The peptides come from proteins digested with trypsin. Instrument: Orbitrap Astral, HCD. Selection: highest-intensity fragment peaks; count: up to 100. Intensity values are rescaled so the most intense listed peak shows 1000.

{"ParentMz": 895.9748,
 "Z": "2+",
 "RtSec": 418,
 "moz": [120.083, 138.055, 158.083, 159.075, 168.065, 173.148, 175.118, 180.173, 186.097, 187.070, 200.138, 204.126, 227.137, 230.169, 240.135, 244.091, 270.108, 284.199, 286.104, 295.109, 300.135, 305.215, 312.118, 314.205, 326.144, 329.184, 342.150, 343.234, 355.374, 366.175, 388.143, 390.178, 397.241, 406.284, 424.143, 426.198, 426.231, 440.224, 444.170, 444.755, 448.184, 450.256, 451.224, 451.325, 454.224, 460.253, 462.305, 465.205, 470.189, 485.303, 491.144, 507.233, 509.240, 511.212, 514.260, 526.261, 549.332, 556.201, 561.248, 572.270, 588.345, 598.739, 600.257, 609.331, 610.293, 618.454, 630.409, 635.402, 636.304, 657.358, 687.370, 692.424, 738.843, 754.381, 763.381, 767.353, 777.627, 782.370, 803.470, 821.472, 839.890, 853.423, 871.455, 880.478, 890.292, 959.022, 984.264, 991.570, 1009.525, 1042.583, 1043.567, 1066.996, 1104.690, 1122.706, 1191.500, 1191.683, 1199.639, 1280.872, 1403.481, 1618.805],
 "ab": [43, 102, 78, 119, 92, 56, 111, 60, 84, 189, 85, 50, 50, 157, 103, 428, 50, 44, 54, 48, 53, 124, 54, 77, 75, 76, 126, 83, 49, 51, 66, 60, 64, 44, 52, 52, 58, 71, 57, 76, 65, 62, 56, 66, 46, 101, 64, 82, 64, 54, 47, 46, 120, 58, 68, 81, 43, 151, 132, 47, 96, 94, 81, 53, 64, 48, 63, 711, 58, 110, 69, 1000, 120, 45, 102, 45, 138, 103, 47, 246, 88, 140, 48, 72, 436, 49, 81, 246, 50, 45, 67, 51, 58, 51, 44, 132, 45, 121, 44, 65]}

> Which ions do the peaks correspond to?
692.424 is y4, 635.402 is y3, 244.091 is b3, 821.472 is y5, 991.570 is y7, 187.070 is b2, 1191.683 is y9, 305.215 is whole tag, 159.075 is a2, 782.370 is b9-H2O, 600.257 is b7, 314.205 is int. LSL

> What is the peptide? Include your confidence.
DAGEGGLSLAVEGPSK[TMTpro]
Confidence in the match: near certain, 99%

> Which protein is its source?
Filamin-C (FLNC, Q14315), residues 1886 to 1901.